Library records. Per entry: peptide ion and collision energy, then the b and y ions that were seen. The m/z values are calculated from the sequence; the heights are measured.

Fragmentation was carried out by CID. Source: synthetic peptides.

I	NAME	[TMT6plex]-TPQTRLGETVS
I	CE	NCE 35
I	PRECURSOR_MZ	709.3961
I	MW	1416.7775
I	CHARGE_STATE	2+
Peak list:
- (331.22 : 310) b1
- (407.24 : 70) b5^2
- (463.78 : 30) b6^2
- (492.23 : 40) y5
- (544.29 : 10) y10^2
- (556.33 : 420) b3
- (607.34 : 350) b9^2
- (656.87 : 500) b10^2
- (657.38 : 250) b4
- (761.42 : 30) y7
- (813.48 : 20) b5
- (862.46 : 50) y8
- (926.56 : 40) b6
- (983.58 : 30) b7
- (990.52 : 30) y9
- (1087.57 : 999) y10
- (1112.63 : 20) b8
- (1213.67 : 30) b9

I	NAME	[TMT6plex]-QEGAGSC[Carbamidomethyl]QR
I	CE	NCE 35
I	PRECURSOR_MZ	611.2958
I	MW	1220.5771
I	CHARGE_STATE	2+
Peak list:
- (175.12 : 30) y1
- (275.62 : 10) y4^2
- (303.18 : 60) y2
- (304.13 : 20) y5^2
- (339.65 : 30) y6^2
- (358.23 : 410) b1
- (368.16 : 30) y7^2
- (432.69 : 20) y8^2
- (463.21 : 70) y3
- (487.27 : 859) b2
- (544.29 : 360) b3
- (550.24 : 80) y4
- (607.26 : 30) y5
- (615.33 : 150) b4
- (672.35 : 270) b5
- (678.30 : 120) y6
- (735.32 : 999) y7
- (759.38 : 410) b6
- (864.36 : 639) y8
- (919.41 : 240) b7
- (1047.47 : 270) b8

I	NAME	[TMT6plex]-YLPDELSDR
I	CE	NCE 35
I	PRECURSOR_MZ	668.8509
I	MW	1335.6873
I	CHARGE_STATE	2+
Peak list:
- (377.18 : 10) y3
- (393.23 : 320) b1
- (416.20 : 10) y7^2
- (472.74 : 20) y8^2
- (490.26 : 320) y4
- (506.32 : 460) b2
- (603.37 : 10) b3
- (619.30 : 989) y5
- (718.40 : 999) b4
- (734.33 : 30) y6
- (831.38 : 420) y7
- (847.44 : 350) b5
- (944.47 : 210) y8
- (960.52 : 130) b6
- (1047.56 : 50) b7
- (1162.58 : 440) b8

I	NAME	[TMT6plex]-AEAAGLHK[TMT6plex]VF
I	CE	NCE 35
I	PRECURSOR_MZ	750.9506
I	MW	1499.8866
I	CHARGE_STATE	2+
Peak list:
- (301.21 : 90) b1
- (430.25 : 240) b2
- (436.78 : 10) y5^2
- (440.25 : 10) b7^2
- (501.29 : 190) b3
- (536.33 : 30) y8^2
- (572.32 : 190) b4
- (600.85 : 30) y9^2
- (618.88 : 899) b8^2
- (622.41 : 240) y3
- (629.35 : 210) b5
- (668.41 : 999) b9^2
- (742.43 : 370) b6
- (759.47 : 200) y4
- (872.56 : 60) y5
- (879.49 : 150) b7
- (929.58 : 210) y6
- (1000.61 : 160) y7
- (1071.65 : 200) y8
- (1200.69 : 100) y9

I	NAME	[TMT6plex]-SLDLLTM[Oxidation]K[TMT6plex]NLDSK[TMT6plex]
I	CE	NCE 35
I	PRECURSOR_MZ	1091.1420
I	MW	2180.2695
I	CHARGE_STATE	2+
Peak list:
- (463.31 : 999) y2
- (545.31 : 428) b3
- (658.40 : 143) b4
- (771.48 : 143) b5
- (818.99 : 285) y10^2
- (859.99 : 285) b11^2
- (876.50 : 143) y11^2
- (1162.72 : 143) y6
- (1410.80 : 143) y8
- (1636.97 : 285) y10
- (1718.98 : 714) b11

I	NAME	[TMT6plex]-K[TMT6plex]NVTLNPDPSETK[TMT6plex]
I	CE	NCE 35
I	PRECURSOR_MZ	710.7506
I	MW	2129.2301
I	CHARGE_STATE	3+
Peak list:
- (351.24 : 10) b2^2
- (376.28 : 20) y1
- (395.73 : 80) y5^2
- (400.77 : 30) b3^2
- (451.30 : 60) b4^2
- (477.32 : 60) y2
- (501.77 : 70) y7^2
- (507.84 : 110) b5^2
- (558.79 : 30) y8^2
- (564.86 : 609) b6^2
- (606.37 : 30) y3
- (613.39 : 50) b7^2
- (670.90 : 999) b8^2
- (693.40 : 40) y4
- (772.41 : 30) y12^2
- (790.45 : 460) y5
- (827.46 : 30) b11^2
- (901.59 : 20) b4
- (905.48 : 30) y6
- (1002.53 : 140) y7
- (1014.67 : 30) b5
- (1116.57 : 30) y8
- (1128.71 : 80) b6
- (1340.79 : 20) b8

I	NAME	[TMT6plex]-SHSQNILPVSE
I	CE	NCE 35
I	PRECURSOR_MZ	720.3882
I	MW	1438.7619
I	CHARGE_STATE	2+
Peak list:
- (235.09 : 40) y2
- (317.20 : 10) b1
- (334.16 : 10) y3
- (392.20 : 50) b5^2
- (431.21 : 569) y4
- (448.74 : 160) b6^2
- (454.26 : 20) b2
- (505.29 : 290) b7^2
- (541.29 : 10) b3
- (544.30 : 170) y5
- (553.81 : 150) b8^2
- (562.29 : 20) y10^2
- (603.35 : 290) b9^2
- (646.86 : 170) b10^2
- (657.38 : 40) y6
- (669.35 : 50) b4
- (771.42 : 10) y7
- (783.39 : 40) b5
- (896.48 : 200) b6
- (899.48 : 10) y8
- (1009.56 : 999) b7

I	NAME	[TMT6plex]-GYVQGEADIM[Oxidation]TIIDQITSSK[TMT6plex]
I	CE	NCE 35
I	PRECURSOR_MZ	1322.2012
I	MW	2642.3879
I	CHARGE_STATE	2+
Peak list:
- (376.28 : 45) y1
- (450.26 : 91) b2
- (463.31 : 91) y2
- (549.32 : 136) b3
- (550.34 : 182) y3
- (651.39 : 318) y4
- (677.38 : 227) b4
- (734.40 : 91) b5
- (764.47 : 91) y5
- (863.45 : 318) b6
- (892.53 : 636) y6
- (934.48 : 227) b7
- (1007.56 : 318) y7
- (1049.51 : 999) b8
- (1120.64 : 409) y8
- (1162.59 : 409) b9
- (1233.73 : 182) y9
- (1334.77 : 91) y10
- (1410.68 : 45) b11
- (1481.81 : 91) y11
- (1523.76 : 91) b12
- (1594.89 : 182) y12
- (1636.85 : 91) b13
- (1751.87 : 182) b14
- (1780.96 : 45) y14

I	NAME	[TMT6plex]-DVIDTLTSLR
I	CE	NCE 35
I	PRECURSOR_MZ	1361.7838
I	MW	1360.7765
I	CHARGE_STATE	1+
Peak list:
- (444.27 : 20) b2
- (557.35 : 30) b3
- (589.37 : 20) y5
- (672.38 : 190) b4
- (690.41 : 679) y6
- (773.42 : 60) b5
- (805.44 : 30) y7
- (886.51 : 100) b6
- (918.53 : 20) y8
- (987.56 : 90) b7
- (1017.59 : 999) y9
- (1074.59 : 70) b8
- (1187.67 : 100) b9

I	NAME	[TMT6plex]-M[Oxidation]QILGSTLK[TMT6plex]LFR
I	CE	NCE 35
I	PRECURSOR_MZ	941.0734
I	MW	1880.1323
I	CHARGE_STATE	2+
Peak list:
- (322.19 : 58) y2
- (377.21 : 188) b1
- (435.27 : 145) y3
- (505.26 : 145) b2
- (575.86 : 29) y8^2
- (618.35 : 333) b3
- (632.40 : 43) y9^2
- (688.95 : 43) y10^2
- (723.94 : 101) b9^2
- (731.43 : 333) b4
- (752.97 : 145) y11^2
- (780.48 : 72) b10^2
- (788.45 : 116) b5
- (792.53 : 217) y4
- (854.02 : 203) b11^2
- (875.49 : 159) b6
- (905.61 : 188) y5
- (976.53 : 72) b7
- (1006.66 : 203) y6
- (1089.62 : 58) b8
- (1093.69 : 203) y7
- (1150.71 : 999) y8
- (1263.80 : 840) y9
- (1376.88 : 319) y10
- (1446.88 : 116) b9
- (1504.94 : 420) y11
- (1559.96 : 87) b10
- (1707.03 : 261) b11

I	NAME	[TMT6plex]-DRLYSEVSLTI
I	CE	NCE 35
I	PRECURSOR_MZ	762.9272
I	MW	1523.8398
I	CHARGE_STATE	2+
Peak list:
- (233.15 : 30) y2
- (345.20 : 80) b1
- (433.27 : 20) y4
- (497.26 : 220) b6^2
- (501.30 : 20) b2
- (546.80 : 170) b7^2
- (590.31 : 589) b8^2
- (590.83 : 40) y10^2
- (614.38 : 30) b3
- (646.86 : 709) b9^2
- (661.38 : 20) y6
- (697.38 : 999) b10^2
- (748.41 : 40) y7
- (777.45 : 30) b4
- (864.48 : 10) b5
- (993.52 : 90) b6
- (1092.59 : 140) b7
- (1179.62 : 130) b8
- (1180.66 : 120) y10
- (1292.70 : 130) b9
- (1393.75 : 10) b10

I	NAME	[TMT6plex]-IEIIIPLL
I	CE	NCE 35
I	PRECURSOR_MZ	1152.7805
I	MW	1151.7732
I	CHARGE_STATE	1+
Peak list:
- (343.25 : 20) b1
- (455.32 : 20) y4
- (472.30 : 270) b2
- (568.41 : 20) y5
- (585.38 : 420) b3
- (698.46 : 999) b4
- (810.53 : 40) y7
- (811.55 : 30) b5
- (908.60 : 290) b6
- (1021.69 : 659) b7

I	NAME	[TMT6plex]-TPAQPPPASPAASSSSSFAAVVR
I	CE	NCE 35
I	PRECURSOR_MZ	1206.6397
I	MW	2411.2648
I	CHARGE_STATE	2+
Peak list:
- (444.29 : 11) y4
- (499.31 : 86) b3
- (515.33 : 11) y5
- (620.32 : 11) y13^2
- (627.37 : 516) b4
- (662.40 : 21) y6
- (668.85 : 11) y14^2
- (712.36 : 11) y15^2
- (724.42 : 43) b5
- (747.88 : 21) y16^2
- (749.43 : 21) y7
- (796.41 : 32) y17^2
- (844.93 : 107) y18^2
- (893.46 : 677) y19^2
- (918.52 : 21) b7
- (923.49 : 32) y9
- (957.49 : 21) y20^2
- (989.56 : 54) b8
- (1010.53 : 43) y10
- (1041.53 : 129) y22^2
- (1076.59 : 97) b9
- (1097.56 : 54) y11
- (1168.60 : 21) y12
- (1173.65 : 483) b10
- (1239.63 : 21) y13
- (1336.69 : 183) y14
- (1402.75 : 21) b13
- (1423.72 : 75) y15
- (1591.81 : 107) y17
- (1663.85 : 21) b16
- (1688.86 : 150) y18
- (1750.88 : 11) b17
- (1785.91 : 999) y19
- (1897.95 : 21) b18
- (1913.97 : 11) y20

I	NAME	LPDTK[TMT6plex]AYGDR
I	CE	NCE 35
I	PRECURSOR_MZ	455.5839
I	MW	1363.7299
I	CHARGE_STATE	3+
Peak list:
- (175.12 : 182) y1
- (211.14 : 61) b2
- (326.17 : 91) b3
- (347.17 : 182) y3
- (392.74 : 393) b5^2
- (427.22 : 30) b4
- (428.26 : 333) b6^2
- (469.77 : 121) y6^2
- (510.23 : 272) y4
- (520.29 : 242) y7^2
- (577.80 : 575) y8^2
- (581.27 : 424) y5
- (595.82 : 454) b9^2
- (626.33 : 999) y9^2